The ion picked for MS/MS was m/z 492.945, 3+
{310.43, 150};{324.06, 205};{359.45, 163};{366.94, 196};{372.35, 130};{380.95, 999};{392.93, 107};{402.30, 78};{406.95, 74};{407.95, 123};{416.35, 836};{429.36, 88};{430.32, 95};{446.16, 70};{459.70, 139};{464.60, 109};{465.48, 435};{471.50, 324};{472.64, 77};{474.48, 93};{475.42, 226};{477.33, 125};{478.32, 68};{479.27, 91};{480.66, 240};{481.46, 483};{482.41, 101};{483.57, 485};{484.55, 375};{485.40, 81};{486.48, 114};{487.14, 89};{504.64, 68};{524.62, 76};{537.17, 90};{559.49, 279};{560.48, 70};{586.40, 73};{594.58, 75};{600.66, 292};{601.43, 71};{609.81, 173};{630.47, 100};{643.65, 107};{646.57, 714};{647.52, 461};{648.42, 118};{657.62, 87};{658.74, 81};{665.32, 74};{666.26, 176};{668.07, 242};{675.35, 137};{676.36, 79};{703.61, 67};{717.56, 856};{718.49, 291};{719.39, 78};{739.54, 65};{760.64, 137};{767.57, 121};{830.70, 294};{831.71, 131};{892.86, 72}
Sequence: KYHAFLASEAVIK (very high, 99%)
Modified residues: none | Molecular formula: C70H109N17O18 | Calculated mass: 1475.8136 Da | Share of listed intensity explained: 41% | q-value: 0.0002 | Source protein: Ribosomal protein (SELMODRAFT_230302, D8QZ46) | Position in protein: 105-117 | Observed mass: 1475.813 Da
Ions assigned:
- 359.45: y3 +VIK
- 430.32: y4 +A
- 559.49: y5 +E
- 646.57: y6 +S
- 324.06: y6(2+)
- 717.56: y7 +A
- 830.70: y8 +L
- 675.35: y12(2+)
- 429.36: b3 +KYH
- 760.64: b6 +AFL
- 380.95: b6(2+)
- 524.62: b9(2+) +ASE
- 609.81: b11(2+) +AV
- 630.47: b5-NH3
- 600.66: b11-H2O(2+)
- 666.26: b12(2+) or y12-H2O(2+)
- 487.14: prec-H2O(3+)
- 560.48: y5+i
- 718.49: y7+i

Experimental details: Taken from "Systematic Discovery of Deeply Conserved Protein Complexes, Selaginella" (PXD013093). The sample analysed here came from Selaginella moellendorffii. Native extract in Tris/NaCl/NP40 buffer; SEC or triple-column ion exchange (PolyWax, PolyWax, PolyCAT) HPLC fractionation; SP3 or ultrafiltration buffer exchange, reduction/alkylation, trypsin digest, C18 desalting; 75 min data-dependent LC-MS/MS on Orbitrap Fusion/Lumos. Recorded for this sample: run type: fraction series; material: green tissue; extract: native protein extract, size exclusion chromatography; fraction: SEC fraction 06. Digestion protease: trypsin. Data were collected on Orbitrap Fusion Lumos. Fragment masses are of low resolution, good to about 0.5 m/z.